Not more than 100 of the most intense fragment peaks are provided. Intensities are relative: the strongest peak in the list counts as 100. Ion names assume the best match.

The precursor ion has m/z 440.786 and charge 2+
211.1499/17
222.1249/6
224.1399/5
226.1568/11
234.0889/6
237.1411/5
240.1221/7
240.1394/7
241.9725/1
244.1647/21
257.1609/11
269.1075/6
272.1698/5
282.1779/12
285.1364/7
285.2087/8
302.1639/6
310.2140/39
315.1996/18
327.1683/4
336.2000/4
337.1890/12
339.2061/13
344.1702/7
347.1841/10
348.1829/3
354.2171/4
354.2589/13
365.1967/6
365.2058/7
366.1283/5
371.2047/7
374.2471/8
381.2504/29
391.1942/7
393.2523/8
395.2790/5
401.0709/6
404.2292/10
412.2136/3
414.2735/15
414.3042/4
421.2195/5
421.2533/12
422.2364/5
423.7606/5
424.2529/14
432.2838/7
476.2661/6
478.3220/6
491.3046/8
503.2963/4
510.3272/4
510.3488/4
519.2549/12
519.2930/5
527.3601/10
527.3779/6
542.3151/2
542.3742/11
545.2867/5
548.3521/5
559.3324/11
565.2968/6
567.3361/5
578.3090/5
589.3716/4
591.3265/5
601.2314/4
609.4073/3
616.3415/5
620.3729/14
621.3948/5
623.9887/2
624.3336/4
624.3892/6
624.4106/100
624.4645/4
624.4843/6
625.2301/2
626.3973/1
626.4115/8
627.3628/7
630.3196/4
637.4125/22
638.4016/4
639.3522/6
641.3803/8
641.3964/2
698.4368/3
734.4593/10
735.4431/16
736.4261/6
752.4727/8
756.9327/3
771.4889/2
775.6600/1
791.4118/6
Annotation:
y2 +PK	244.1647
y3 +A	315.1996
y4 +V	414.2735
y5 +L	527.3601
y6 +P	624.4106
y7 +Q	752.4727
b2 +KQ	257.1609
b3 +P	354.2171
b6 +LVA	637.4125
b7 +P	734.4593
y2-18	226.1568
y5-17	510.3272
y7-17	735.4431
b2-17	240.1394
b3-18	336.2000
b3-17	337.1890
b5-18	548.3521
b6-17	620.3729
a6	609.4073
PLV internal	310.2140
QPL internal	339.2061
PLVA internal	381.2504
Peptide matches:
#1 KQPLVAPK [very strong, 99%]
PTMs: none
Formula: C41H73N11O10
Share of listed intensity explained: 45%
Bond coverage: 7 of 7
Precursor neutral mass: 879.557 Da

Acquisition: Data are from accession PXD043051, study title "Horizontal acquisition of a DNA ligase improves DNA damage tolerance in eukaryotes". Derived from Adineta vaga. The sample: material: whole animal soluble protein extract. Digestion enzyme: trypsin. Instrument of acquisition: timsTOF Pro.